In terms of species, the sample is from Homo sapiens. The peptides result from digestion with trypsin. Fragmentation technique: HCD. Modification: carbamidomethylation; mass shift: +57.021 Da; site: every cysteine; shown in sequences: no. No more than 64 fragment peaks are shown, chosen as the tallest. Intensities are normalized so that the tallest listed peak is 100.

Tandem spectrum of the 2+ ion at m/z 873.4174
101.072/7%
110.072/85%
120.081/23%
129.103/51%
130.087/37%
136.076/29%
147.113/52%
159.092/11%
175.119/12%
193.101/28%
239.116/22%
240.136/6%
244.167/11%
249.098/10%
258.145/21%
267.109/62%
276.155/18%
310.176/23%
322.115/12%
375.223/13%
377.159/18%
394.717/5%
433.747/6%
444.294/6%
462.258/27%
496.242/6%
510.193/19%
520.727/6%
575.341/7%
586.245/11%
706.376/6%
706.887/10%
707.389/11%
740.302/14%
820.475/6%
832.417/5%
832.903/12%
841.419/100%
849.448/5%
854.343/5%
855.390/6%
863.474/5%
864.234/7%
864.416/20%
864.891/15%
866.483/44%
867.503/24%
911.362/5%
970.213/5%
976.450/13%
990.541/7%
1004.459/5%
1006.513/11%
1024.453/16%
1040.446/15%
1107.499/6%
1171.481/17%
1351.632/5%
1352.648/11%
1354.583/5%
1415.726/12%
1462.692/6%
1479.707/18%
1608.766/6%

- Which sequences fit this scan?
  - HEQDMVNGIM[Oxidation]LSVEK | 0.95

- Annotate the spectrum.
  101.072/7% immonium Q
110.072/85% immonium H
120.081/23% ?
129.103/51% y1-H2O
130.087/37% y1-NH3
136.076/29% ?
147.113/52% y1
159.092/11% ?
175.119/12% ?
193.101/28% ?
239.116/22% a2
240.136/6% ?
244.167/11% ?
249.098/10% b2-H2O
258.145/21% y2-H2O
267.109/62% b2
276.155/18% y2
310.176/23% ?
322.115/12% ?
375.223/13% y3
377.159/18% b3-H2O
394.717/5% ?
433.747/6% ?
444.294/6% ?
462.258/27% y4
496.242/6% ?
510.193/19% b4
520.727/6% ?
575.341/7% y5
586.245/11% b10++
706.376/6% ?
706.887/10% ?
707.389/11% ?
740.302/14% b6
820.475/6% ?
832.417/5% ?
832.903/12% ?
841.419/100% ?
849.448/5% ?
854.343/5% b7
855.390/6% ?
863.474/5% ?
864.234/7% ?
864.416/20% p-H2O++
864.891/15% p-NH3++
866.483/44% ?
867.503/24% ?
911.362/5% b8
970.213/5% ?
976.450/13% ?
990.541/7% ?
1004.459/5% ?
1006.513/11% y9
1024.453/16% b9
1040.446/15% ?
1107.499/6% ?
1171.481/17% b10
1351.632/5% ?
1352.648/11% ?
1354.583/5% b12-NH3
1415.726/12% y13-CH4SO
1462.692/6% y13-NH3
1479.707/18% y13
1608.766/6% y14

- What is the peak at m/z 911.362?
  m/z: 911.362 | Ion: b8 | Description: the first 8 residues (HEQDMVNG), charge 1+

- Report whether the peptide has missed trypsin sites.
  Zero.

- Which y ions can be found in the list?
  y1, y2, y3, y4, y5, y9, y13 and y14.

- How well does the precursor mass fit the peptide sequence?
  The calculated value is m/z 873.4135, and the resulting error is +4.5 ppm.